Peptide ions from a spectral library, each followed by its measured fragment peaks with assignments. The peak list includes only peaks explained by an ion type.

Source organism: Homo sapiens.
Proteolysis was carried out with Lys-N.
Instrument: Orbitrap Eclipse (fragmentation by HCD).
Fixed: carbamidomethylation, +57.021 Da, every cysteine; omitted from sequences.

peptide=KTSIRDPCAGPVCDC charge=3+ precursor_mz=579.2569
[133.043, 58] <imm C(cam)>
[155.081, 15] <GP internal>
[169.133, 14] <PV-CO internal>
[179.048, 97] <y(1)>
[197.129, 13] <PV internal>
[276.065, 33] <y(2)-H2O>
[294.074, 71] <y(2)>
[436.094, 16] <y(3)-H2O>
[454.104, 30] <y(3)>
[543.768, 100] <b(10) 2+>
[592.292, 63] <b(11) 2+>
[641.829, 55] <b(12) 2+>
[701.388, 28] <b(6)>
[779.359, 17] <b(14) 2+>
[1086.532, 46] <b(10)>
Conf.: 99%

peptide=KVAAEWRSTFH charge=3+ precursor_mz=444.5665
[120.080, 20] <imm F>
[156.076, 100] <y(1)>
[417.208, 26] <y(6) 2+>
[517.246, 34] <y(8) 2+>
[552.764, 43] <y(9) 2+>
[602.310, 41] <y(10) 2+>
[667.359, 59] <b(6)-H2O>
[833.401, 15] <y(6)>
Conf.: 99%

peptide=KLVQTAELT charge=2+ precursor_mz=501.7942
[120.065, 96] <y(1)>
[201.086, 11] <AE internal>
[215.138, 22] <y(2)-H2O>
[233.150, 22] <y(2)>
[242.185, 8] <b(2)>
[302.133, 10] <TAE internal>
[312.198, 8] <b(6)-H2O 2+>
[341.255, 11] <b(3)>
[469.312, 9] <b(4)>
[492.785, 11] <precursor-H2O 2+>
[570.358, 15] <b(5)>
[623.387, 10] <b(6)-H2O>
[641.397, 25] <b(6)>
[742.439, 12] <a(7)>
[752.432, 19] <b(7)-H2O>
[770.437, 100] <b(7)>
[855.529, 8] <a(8)>
[883.525, 22] <b(8)>
Conf.: 99%